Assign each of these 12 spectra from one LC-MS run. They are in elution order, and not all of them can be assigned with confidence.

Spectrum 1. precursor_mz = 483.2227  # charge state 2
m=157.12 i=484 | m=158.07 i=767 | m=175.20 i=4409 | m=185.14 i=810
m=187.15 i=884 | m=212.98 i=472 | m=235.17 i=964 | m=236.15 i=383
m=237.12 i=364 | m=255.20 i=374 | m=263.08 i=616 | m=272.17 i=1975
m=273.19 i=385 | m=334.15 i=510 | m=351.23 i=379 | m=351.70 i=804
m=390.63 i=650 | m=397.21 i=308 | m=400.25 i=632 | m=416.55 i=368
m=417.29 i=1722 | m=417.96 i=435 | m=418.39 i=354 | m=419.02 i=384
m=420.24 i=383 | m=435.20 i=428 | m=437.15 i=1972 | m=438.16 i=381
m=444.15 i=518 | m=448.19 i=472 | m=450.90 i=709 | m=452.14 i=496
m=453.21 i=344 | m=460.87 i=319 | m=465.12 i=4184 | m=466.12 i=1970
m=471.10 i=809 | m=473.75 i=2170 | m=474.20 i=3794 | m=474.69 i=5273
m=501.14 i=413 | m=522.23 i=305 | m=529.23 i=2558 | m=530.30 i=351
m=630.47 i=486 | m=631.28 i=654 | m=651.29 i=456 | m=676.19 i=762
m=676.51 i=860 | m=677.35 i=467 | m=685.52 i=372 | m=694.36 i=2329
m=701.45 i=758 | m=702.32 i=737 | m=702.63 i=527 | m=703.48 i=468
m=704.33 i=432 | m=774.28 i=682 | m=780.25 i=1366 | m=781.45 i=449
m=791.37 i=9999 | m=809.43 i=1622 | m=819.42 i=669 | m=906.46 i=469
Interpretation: RDQEFDR
Assignment confidence: very strong
PTMs: none
Chemical formula: C39H60N14O15
Calculated mass: 964.4363 Da
Matched intensity: 46%
Protein's organism: Prymnesium parvum
Order taken from the database: F5-D6
Fragment annotation: 157.12 (y1-H2O); 175.20 (y1); 255.20 (b2-NH3); 272.17 (b2); 400.25 (b3); 437.15 (y3); 438.16 (y3 iso1); 474.69 (prec-H2O^2); 529.23 (b4); 530.30 (b4 iso1); 694.36 (y5); 774.28 (b6-NH3); 791.37 (b6); 809.43 (y6)

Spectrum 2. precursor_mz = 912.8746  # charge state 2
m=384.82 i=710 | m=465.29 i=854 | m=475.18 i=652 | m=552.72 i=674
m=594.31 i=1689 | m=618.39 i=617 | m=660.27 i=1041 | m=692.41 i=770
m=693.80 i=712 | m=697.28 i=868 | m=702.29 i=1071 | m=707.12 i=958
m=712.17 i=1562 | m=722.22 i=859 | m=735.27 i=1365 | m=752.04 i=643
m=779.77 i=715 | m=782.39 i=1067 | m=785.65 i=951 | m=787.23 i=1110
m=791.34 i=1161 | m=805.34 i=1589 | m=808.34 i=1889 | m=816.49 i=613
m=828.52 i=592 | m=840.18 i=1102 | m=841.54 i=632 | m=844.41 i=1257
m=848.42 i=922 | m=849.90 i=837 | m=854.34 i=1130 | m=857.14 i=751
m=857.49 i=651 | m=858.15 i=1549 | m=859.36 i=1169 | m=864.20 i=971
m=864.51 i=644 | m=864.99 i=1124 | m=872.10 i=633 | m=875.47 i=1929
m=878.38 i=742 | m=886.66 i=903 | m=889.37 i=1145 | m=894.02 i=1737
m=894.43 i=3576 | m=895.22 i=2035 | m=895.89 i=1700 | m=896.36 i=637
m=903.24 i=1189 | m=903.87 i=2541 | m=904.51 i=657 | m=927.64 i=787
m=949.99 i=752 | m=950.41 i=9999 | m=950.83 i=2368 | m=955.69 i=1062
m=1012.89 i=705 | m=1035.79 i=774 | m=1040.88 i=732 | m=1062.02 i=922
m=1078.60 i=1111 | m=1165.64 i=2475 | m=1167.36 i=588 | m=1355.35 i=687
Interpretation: NEQSSNSQPC(cam)VEC(cam)TGK
Assignment confidence: strong
PTMs: carbamidomethylation on C10 and carbamidomethylation on C13
Chemical formula: C69H113N23O31S2
Calculated mass: 1823.7414 Da
Matched intensity: 28%
Protein's organism: Prymnesium parvum
Order taken from the database: N1-N6, P9-V11, C13-K16
Fragment annotation: 465.29 (y4); 594.31 (y5); 660.27 (b6); 857.49 (b8-H2O); 875.47 (b8); 903.87 (prec-H2O^2); 950.41 (y8); 1078.60 (y9); 1165.64 (y10)

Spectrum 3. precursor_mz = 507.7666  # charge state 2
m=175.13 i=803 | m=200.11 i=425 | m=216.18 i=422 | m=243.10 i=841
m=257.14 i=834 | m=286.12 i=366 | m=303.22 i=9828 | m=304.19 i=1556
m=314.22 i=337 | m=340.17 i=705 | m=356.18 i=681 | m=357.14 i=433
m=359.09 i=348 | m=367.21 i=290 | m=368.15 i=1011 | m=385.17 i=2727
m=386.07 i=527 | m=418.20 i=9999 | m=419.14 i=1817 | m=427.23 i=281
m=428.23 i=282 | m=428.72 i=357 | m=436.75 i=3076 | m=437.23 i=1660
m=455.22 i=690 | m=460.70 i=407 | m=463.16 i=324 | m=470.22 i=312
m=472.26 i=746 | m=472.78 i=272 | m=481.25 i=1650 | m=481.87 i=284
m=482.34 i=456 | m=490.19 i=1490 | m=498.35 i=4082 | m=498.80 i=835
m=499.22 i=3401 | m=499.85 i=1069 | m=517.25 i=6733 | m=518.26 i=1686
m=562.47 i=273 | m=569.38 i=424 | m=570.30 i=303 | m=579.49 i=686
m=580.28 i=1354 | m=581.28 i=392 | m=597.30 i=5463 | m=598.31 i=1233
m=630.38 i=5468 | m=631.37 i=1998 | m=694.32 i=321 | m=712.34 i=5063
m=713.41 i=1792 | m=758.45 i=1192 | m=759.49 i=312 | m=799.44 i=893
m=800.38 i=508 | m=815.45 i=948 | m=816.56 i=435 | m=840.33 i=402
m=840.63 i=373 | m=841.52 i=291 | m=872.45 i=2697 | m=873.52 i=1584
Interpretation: AAGGQLVDQR
Assignment confidence: moderate
Competing matches: AAGGQIVDQR (very weak)
The sequence fits with Ile and with Leu.
Fragment annotation (top candidate): 175.13 (y1); 200.11 (b3); 257.14 (b4); 286.12 (y2-NH3); 303.22 (y2); 367.21 (b5-H2O); 368.15 (b5-NH3); 385.17 (b5); 386.07 (b5 iso1); 418.20 (y3); 419.14 (y3 iso1); 436.75 (y8^2); 470.22 (a6); 472.26 (y9^2); 481.25 (b6-NH3); 498.35 (b6); 498.80 (prec-H2O^2); 517.25 (y4); 518.26 (y4 iso1); 580.28 (b7-NH3); 581.28 (b7-NH3 iso1); 597.30 (b7); 598.31 (b7 iso1); 630.38 (y5); 631.37 (y5 iso1); 694.32 (b8-H2O); 712.34 (b8); 713.41 (b8 iso1); 758.45 (y6); 759.49 (y6 iso1); 815.45 (y7); 816.56 (y7 iso1); 840.33 (b9); 872.45 (y8); 873.52 (y8 iso1)

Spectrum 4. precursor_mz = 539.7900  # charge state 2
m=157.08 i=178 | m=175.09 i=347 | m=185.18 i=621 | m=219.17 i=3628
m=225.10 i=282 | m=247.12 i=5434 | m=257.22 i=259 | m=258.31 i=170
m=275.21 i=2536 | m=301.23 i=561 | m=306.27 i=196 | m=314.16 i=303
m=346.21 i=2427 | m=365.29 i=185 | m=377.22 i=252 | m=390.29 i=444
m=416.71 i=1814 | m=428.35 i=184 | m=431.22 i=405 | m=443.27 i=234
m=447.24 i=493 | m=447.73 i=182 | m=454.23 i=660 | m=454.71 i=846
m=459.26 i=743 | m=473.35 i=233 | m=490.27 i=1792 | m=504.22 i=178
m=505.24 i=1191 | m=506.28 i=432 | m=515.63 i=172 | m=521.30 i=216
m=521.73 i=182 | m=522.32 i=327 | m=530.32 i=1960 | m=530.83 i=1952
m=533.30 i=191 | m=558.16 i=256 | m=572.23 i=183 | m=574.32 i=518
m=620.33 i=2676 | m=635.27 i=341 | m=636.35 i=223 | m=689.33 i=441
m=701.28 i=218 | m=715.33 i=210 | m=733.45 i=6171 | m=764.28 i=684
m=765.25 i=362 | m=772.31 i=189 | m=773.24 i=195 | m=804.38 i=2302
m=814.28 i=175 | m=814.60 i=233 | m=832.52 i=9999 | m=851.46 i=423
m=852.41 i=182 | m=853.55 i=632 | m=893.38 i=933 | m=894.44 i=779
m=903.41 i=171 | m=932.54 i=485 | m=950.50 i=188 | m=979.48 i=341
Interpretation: VFVIDDDKK
Assignment confidence: very strong
PTMs: none
Chemical formula: C49H79N11O16
Calculated mass: 1077.5706 Da
Matched intensity: 74%
Protein's organism: Prymnesium parvum
Order taken from the database: none
Fragment annotation: 219.17 (a2); 247.12 (b2); 257.22 (y2-H2O); 275.21 (y2); 346.21 (b3); 390.29 (y3); 416.71 (y7^2); 459.26 (b4); 490.27 (y8^2); 505.24 (y4); 506.28 (y4 iso1); 530.83 (prec-H2O^2); 574.32 (b5); 620.33 (y5); 689.33 (b6); 715.33 (y6-H2O); 733.45 (y6); 804.38 (b7); 832.52 (y7); 932.54 (b8); 979.48 (y8)

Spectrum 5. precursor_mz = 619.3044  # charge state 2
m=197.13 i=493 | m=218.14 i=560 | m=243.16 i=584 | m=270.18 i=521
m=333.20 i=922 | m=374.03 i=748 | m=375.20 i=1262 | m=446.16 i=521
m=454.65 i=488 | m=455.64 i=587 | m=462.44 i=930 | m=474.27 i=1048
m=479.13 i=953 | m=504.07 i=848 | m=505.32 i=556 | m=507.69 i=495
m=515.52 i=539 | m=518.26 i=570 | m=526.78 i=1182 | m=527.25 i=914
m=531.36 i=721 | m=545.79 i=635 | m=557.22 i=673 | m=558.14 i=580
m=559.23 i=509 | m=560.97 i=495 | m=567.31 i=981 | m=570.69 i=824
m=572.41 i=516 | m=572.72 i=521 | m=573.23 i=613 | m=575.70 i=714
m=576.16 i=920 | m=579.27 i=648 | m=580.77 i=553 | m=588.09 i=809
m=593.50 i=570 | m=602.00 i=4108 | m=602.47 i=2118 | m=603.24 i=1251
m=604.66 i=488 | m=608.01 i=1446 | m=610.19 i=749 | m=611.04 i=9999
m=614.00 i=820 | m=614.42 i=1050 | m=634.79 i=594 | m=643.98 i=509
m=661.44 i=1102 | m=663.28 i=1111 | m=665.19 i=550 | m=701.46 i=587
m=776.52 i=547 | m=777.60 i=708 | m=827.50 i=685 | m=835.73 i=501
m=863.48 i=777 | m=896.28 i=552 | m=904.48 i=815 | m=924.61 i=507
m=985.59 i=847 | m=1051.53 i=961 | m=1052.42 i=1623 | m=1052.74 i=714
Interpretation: SVGAM(ox)LSNEVSK
Assignment confidence: very strong
PTMs: oxidation on M5
Chemical formula: C50H88N14O20S
Calculated mass: 1236.6020 Da
Matched intensity: 7%
Protein's organism: Prymnesium parvum
Order taken from the database: S1-V2, G3-L6, N8-E9, V10-K12
Fragment annotation: 333.20 (y3); 557.22 (b6-H2O); 576.16 (y5); 663.28 (y6); 1051.53 (y10)

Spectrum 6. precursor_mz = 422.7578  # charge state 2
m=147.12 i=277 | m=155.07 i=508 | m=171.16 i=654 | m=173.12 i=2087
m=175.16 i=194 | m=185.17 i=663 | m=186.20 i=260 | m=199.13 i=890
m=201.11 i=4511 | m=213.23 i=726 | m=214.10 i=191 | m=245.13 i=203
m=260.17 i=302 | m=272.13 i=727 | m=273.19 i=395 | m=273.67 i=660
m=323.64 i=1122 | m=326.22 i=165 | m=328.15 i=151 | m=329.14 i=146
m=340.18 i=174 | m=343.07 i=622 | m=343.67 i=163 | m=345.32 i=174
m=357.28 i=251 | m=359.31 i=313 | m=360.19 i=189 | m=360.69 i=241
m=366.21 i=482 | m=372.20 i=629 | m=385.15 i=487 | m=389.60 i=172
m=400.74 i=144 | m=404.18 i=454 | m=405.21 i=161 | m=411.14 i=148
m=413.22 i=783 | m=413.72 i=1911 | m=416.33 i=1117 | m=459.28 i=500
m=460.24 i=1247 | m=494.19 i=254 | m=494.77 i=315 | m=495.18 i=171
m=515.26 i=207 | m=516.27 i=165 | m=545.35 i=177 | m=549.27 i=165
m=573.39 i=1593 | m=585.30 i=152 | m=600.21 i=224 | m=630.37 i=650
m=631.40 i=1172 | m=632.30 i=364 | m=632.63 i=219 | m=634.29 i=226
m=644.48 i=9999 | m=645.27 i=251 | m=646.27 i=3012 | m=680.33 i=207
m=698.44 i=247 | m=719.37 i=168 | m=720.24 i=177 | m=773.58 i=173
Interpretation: AEALTVLK
Assignment confidence: very strong
PTMs: none
Chemical formula: C38H69N9O12
Calculated mass: 843.5066 Da
Matched intensity: 53%
Protein's organism: Prymnesium parvum
Order taken from the database: A1-E2
Fragment annotation: 147.12 (y1); 173.12 (a2); 201.11 (b2); 260.17 (y2); 272.13 (b3); 359.31 (y3); 385.15 (b4); 413.72 (prec-H2O^2); 460.24 (y4); 573.39 (y5); 644.48 (y6); 680.33 (b7-H2O); 698.44 (b7)

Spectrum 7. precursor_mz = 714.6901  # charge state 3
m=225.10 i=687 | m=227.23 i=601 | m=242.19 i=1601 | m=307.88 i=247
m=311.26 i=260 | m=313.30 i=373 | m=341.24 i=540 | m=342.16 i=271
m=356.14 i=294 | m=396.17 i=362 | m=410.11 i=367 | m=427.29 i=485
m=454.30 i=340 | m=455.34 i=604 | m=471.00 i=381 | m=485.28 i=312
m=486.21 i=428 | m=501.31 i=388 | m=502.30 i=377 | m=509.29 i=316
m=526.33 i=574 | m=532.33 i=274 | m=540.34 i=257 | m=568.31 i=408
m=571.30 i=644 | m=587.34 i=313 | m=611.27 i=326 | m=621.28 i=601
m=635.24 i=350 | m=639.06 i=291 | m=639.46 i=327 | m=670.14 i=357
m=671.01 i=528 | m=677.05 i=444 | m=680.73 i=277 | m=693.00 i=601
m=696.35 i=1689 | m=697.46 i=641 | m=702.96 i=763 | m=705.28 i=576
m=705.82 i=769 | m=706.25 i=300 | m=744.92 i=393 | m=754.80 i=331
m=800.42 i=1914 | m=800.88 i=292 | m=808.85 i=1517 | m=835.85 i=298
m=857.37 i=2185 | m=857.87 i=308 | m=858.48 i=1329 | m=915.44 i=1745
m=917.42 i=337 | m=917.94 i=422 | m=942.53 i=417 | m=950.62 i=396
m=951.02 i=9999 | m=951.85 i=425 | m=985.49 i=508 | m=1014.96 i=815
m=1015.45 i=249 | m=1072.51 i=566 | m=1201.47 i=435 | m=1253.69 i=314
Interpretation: IQANVQAASEDDEKTPLGQK
Assignment confidence: strong
PTMs: none
Chemical formula: C89H148N26O35
Calculated mass: 2141.0600 Da
Matched intensity: 38%
Protein's organism: Prymnesium parvum
Order taken from the database: N4-V5, A7-K20
Fragment annotation: 242.19 (b2); 313.30 (b3); 509.29 (b5-NH3); 526.33 (b5); 744.92 (y14^2); 808.85 (y15^2); 915.44 (y17^2); 951.02 (y18^2); 1014.96 (y19^2)

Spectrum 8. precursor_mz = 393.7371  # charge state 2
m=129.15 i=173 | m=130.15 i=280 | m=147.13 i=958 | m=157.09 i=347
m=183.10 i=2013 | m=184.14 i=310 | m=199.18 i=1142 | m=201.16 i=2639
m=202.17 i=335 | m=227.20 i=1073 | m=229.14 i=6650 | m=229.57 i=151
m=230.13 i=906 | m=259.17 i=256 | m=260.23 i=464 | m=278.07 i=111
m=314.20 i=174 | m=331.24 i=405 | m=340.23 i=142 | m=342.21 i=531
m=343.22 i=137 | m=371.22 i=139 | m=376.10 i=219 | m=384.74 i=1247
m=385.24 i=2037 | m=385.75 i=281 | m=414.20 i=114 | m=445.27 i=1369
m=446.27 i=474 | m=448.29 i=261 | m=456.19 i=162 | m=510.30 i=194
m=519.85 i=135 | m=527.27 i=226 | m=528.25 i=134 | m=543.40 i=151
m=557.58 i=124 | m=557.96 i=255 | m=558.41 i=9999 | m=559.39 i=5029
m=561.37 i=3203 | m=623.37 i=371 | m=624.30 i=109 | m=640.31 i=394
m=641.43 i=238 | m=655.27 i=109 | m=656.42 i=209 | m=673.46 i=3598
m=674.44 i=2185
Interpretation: LDLNALK
Assignment confidence: very strong
PTMs: none
Chemical formula: C35H63N9O11
Calculated mass: 785.4647 Da
Matched intensity: 57%
Protein's organism: Prymnesium parvum
Order taken from the database: none
Fragment annotation: 130.15 (y1-NH3); 147.13 (y1); 201.16 (a2); 229.14 (b2); 260.23 (y2); 331.24 (y3); 342.21 (b3); 384.74 (prec-H2O^2); 445.27 (y4); 446.27 (y4 iso1); 527.27 (b5); 558.41 (y5); 623.37 (b6-NH3); 624.30 (b6-NH3 iso1); 640.31 (b6); 656.42 (y6-NH3); 673.46 (y6)

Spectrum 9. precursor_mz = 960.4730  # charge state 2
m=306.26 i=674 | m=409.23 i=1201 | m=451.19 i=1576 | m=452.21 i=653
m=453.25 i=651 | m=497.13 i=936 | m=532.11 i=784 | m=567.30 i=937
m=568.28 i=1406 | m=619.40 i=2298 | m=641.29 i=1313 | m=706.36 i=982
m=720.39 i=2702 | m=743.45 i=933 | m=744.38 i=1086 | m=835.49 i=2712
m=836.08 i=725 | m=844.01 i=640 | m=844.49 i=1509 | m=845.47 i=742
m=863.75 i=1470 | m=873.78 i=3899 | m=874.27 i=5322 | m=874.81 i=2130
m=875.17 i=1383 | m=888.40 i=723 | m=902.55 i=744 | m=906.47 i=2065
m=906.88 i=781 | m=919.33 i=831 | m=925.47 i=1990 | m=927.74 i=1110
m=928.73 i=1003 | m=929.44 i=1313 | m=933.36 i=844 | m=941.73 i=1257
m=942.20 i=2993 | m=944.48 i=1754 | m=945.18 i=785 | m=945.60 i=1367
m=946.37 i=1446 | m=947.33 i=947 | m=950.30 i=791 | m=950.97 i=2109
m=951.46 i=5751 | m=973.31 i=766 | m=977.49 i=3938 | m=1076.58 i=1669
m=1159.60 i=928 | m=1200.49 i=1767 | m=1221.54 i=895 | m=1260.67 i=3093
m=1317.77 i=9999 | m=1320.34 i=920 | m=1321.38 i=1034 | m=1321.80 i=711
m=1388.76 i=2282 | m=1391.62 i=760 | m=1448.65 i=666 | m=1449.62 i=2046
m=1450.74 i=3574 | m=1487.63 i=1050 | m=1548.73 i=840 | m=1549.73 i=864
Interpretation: AGTSNTAGPSVAADTPIAYR
Assignment confidence: very strong
PTMs: none
Chemical formula: C81H130N24O30
Calculated mass: 1918.9385 Da
Matched intensity: 42%
Protein's organism: Prymnesium parvum
Order taken from the database: A1-T6, P9-S10, P16-I17, A18-R20
Fragment annotation: 409.23 (y3); 532.11 (b6); 619.40 (y5); 720.39 (y6); 835.49 (y7); 844.49 (b10); 845.47 (b10 iso1); 888.40 (y8-H2O); 906.47 (y8); 925.47 (b11-H2O); 951.46 (prec-H2O^2); 977.49 (y9); 1076.58 (y10); 1200.49 (b14); 1260.67 (y12); 1317.77 (y13); 1388.76 (y14)

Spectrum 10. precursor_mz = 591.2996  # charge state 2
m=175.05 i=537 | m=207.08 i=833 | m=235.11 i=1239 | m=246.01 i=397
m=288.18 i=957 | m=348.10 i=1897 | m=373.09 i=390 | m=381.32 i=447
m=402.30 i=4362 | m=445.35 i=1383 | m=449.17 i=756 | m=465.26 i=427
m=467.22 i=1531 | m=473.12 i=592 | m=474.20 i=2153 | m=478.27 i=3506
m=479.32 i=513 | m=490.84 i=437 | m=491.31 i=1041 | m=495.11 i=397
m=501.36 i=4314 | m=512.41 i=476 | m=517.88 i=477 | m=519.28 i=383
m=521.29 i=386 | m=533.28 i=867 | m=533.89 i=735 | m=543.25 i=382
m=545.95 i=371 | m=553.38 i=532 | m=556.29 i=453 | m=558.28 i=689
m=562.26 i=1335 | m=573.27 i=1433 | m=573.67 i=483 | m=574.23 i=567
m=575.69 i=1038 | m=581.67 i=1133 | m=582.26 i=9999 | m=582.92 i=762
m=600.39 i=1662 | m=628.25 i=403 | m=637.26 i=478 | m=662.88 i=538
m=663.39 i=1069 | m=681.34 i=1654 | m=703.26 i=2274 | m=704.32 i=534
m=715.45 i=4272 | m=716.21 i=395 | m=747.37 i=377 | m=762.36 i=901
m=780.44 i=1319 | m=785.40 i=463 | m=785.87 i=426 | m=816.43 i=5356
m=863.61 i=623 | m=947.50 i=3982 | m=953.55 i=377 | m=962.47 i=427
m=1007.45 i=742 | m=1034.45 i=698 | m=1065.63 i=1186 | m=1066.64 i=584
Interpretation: FSMTDVVNIR
Assignment confidence: very strong
PTMs: none
Chemical formula: C51H84N14O16S
Calculated mass: 1180.5910 Da
Matched intensity: 49%
Protein's organism: Prymnesium parvum
Order taken from the database: none
Fragment annotation: 175.05 (y1); 207.08 (a2); 235.11 (b2); 288.18 (y2); 348.10 (b3-H2O); 402.30 (y3); 449.17 (b4-H2O); 467.22 (b4); 474.20 (y8^2); 501.36 (y4); 517.88 (y9^2); 600.39 (y5); 663.39 (b6-H2O); 681.34 (b6); 715.45 (y6); 762.36 (b7-H2O); 780.44 (b7); 816.43 (y7); 947.50 (y8); 1007.45 (b9)

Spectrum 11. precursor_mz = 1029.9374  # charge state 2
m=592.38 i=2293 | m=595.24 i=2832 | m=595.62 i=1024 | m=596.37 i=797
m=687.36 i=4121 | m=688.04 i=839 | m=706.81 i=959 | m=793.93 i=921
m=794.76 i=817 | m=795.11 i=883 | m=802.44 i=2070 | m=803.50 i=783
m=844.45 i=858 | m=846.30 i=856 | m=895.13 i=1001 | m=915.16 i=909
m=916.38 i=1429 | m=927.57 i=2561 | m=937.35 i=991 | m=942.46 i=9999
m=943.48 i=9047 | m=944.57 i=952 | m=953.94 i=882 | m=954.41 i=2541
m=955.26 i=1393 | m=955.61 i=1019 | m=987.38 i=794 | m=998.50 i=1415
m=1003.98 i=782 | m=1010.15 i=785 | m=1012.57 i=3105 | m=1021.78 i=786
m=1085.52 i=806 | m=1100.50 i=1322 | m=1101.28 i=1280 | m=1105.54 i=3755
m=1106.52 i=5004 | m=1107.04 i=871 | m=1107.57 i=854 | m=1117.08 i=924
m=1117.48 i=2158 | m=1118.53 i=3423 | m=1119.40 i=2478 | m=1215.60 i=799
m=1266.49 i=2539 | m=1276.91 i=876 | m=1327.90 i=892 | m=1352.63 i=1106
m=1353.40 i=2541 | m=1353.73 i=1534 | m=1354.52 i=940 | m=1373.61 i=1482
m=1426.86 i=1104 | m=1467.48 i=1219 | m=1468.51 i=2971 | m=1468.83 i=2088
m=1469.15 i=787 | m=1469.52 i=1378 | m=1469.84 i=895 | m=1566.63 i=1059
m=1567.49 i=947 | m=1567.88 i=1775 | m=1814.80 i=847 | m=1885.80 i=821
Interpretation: TDLYVDSC(cam)YPSYSFDAR
Assignment confidence: strong
PTMs: carbamidomethylation on C8
Chemical formula: C91H127N21O32S
Calculated mass: 2057.8677 Da
Matched intensity: 27%
Protein's organism: Prymnesium parvum
Order taken from the database: T1-Y4, S7-C8, P10-Y12, S13-R17
Fragment annotation: 592.38 (b5); 595.24 (y5); 942.46 (y8); 954.41 (b8); 955.26 (b8 iso1); 1021.78 (prec-NH3^2); 1105.54 (y9); 1117.48 (b9); 1352.63 (y11); 1467.48 (y12); 1566.63 (y13); 1567.49 (y13 iso1)

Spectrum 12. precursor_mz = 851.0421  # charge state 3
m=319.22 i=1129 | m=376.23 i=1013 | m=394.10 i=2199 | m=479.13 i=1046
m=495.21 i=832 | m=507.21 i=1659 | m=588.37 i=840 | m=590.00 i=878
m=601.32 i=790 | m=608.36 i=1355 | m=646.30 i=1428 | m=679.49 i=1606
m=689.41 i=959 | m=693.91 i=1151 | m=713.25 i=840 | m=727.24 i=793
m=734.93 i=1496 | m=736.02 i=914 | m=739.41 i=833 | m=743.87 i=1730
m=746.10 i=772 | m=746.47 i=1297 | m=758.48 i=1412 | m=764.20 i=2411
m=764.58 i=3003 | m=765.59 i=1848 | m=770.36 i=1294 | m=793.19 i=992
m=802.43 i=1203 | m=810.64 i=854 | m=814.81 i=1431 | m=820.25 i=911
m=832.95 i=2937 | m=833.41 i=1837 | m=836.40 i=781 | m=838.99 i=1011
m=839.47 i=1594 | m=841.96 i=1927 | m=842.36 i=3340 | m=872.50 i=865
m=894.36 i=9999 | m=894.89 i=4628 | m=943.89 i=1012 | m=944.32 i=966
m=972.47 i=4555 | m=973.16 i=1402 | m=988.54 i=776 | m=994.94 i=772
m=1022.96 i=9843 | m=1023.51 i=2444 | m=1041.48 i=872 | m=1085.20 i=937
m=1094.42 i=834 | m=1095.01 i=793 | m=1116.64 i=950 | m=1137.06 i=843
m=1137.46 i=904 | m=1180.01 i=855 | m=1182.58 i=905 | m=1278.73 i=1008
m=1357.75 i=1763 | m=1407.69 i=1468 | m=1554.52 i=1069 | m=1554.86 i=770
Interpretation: YDDITGVPVMDHIGSVAGEC(cam)MER
Assignment confidence: strong
PTMs: carbamidomethylation on C20
Chemical formula: C106H167N29O38S3
Calculated mass: 2550.1189 Da
Matched intensity: 38%
Protein's organism: Prymnesium parvum
Order taken from the database: Y1-D2, P8-R23
Fragment annotation: 394.10 (b3); 507.21 (b4); 608.36 (b5); 758.48 (y21^3); 764.58 (b7); 765.59 (b7 iso1); 833.41 (a8); 894.36 (y16^2); 943.89 (y17^2); 972.47 (y18^2); 1022.96 (y19^2); 1137.46 (y21^2); 1180.01 (b22-H2O^2)

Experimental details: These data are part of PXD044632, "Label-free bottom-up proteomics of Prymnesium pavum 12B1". The sample under study is from Prymnesium parvum. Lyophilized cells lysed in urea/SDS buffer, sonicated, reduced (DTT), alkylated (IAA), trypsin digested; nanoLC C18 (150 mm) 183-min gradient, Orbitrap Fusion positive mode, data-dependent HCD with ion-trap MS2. Experimental condition: strain: 12B1; material: lyophilized cell pellet; extract: tryptic peptides (urea/SDS lysate). Proteins were cut into peptides with trypsin. Fragment spectra were generated by CID and measured on Orbitrap Fusion. Fragment m/z values are accurate only to about 0.5.